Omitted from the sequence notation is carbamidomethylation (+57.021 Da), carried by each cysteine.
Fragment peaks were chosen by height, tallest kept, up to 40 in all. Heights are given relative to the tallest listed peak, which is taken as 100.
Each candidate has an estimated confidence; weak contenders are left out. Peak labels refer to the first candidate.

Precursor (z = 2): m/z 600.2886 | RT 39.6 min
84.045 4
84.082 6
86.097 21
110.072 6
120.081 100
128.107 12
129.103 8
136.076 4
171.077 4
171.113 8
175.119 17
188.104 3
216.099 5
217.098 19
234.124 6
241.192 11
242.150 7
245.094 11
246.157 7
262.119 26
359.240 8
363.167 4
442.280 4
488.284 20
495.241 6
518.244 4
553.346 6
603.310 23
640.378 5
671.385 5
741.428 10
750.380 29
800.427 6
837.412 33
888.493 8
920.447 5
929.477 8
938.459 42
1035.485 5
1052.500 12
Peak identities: y1 = 175.12, y2 = 246.16, y3 = 359.24, y4 = 488.28, y5 = 603.31, y6 = 750.38, y7 = 837.41, y8 = 938.46, y9 = 1052.50, b2 = 262.12, b3 = 363.17, y8-H2O = 920.45, y9-NH3 = 1035.49, y9-NH3 2+ = 518.24, b2-NH3 = 245.09, a2 = 234.12, int NT-CO = 188.10, int NT = 216.10, imm E-H2O = 84.05, imm L/I = 86.10, imm F = 120.08
Candidate sequences:
- FNTSFDEIAR (almost certain, 99%)
Modified residues: none
Elemental formula: C53H78N14O18
Monoisotopic mass: 1198.5619 Da
Explained intensity: 73%
Organism: Gibberella zeae
Neutral mass: 1198.563 Da
Likely also present: LGAAFTSPPIAR, charge 2, m/z 600.84; its peaks: b2 = 171.11, b3 = 242.15, y5 = 553.35, y6 = 640.38, y7 = 741.43, y8 = 888.49

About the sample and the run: The specimen is from Fusarium graminearum. Experimental condition: extract: stress granule-enriched fraction. The digestion used trypsin. Measurements were performed with Q Exactive as the instrument.